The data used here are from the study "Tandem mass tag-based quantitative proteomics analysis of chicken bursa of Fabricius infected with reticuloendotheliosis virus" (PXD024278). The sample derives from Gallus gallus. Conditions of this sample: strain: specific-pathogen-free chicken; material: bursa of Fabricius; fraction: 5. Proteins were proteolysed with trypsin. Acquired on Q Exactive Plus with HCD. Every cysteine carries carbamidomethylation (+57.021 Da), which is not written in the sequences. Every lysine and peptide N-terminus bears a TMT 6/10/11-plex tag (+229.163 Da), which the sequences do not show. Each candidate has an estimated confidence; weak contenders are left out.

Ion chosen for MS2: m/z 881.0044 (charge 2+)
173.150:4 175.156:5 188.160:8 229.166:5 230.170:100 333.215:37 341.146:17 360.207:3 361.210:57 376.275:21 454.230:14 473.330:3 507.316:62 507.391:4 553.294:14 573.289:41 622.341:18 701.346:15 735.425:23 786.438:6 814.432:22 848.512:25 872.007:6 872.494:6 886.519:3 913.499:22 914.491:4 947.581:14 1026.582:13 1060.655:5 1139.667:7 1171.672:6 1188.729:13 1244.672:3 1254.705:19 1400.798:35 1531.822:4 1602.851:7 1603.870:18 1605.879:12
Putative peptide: MPDQLVILDMK
Probability correct: 0.99
Modifications: only the fixed ones | Cleavages seen: 9 of 10 | Precursor neutral mass: 1759.994 Da | Order taken from the database: P2-D3
Fragment ions: cleaved tag 230.170; a1 333.215; PDQ internal 341.146; b1 361.210; y1 376.275; PDQL internal 454.230; y2 507.316; PDQLV internal 553.294; b3 573.289; y3 622.341; b4 701.346; y4 735.425; a5 786.438; b5 814.432; y5 848.512; p-H2O^2+ 872.007; p-NH3^2+ 872.494; b6 913.499; y6 947.581; b7 1026.582; y7 1060.655; b8 1139.667; y8 1188.729; y10 1400.798